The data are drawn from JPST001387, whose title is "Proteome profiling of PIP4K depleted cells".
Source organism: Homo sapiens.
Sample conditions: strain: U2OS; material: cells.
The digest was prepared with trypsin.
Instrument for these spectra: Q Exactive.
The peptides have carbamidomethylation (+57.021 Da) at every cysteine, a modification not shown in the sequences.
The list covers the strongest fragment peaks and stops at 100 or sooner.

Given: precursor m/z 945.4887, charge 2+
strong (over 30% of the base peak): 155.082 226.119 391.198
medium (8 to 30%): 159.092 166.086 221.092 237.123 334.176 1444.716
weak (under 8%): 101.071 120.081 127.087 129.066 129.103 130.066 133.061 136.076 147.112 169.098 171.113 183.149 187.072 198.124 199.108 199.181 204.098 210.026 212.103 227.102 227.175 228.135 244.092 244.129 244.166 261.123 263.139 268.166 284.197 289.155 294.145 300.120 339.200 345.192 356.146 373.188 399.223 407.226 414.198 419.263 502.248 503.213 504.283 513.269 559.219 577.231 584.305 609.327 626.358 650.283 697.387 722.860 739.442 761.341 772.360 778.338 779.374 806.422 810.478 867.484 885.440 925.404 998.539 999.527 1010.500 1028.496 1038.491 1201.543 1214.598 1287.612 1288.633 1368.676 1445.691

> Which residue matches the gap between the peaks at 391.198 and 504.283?
Taking the difference yields 113.085, in agreement with leucine or isoleucine (L/I), residue mass 113.084.

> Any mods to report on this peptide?
No, nothing to report.

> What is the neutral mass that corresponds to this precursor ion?
With 1.00728 as the proton mass, (m/z − 1.00728) × 2 = 1888.963 Da.

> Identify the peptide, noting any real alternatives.
  IIGLDQVAGMSETALPGAF, probability 99%

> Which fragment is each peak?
{"imm Q": 101.071, "imm F": 120.081, "y1": 166.086, "a2": 199.181, "internal PGA": 226.119, "b2": 227.175, "internal VAG": 228.135, "y2": 237.123, "internal LPG": 268.166, "b3": 284.197, "y3": 294.145, "internal ALPG": 339.200, "y4-H2O": 373.188, "y4": 391.198, "internal IGLD": 399.223, "internal GLDQ": 414.198, "y5": 504.283, "b7": 739.442, "b8": 810.478, "b9": 867.484, "b10": 998.539, "b12": 1214.598, "b14-H2O": 1368.676}

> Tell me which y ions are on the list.
y1, y2, y3, y4 and y5.

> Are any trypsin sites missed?
No, none.

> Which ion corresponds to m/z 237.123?
m/z 237.123 is assigned as y2, that is, the last 2 residues (AF), charge 1+.

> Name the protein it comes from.
Myosin-9 (MYH9, P35579), residues 618 to 636.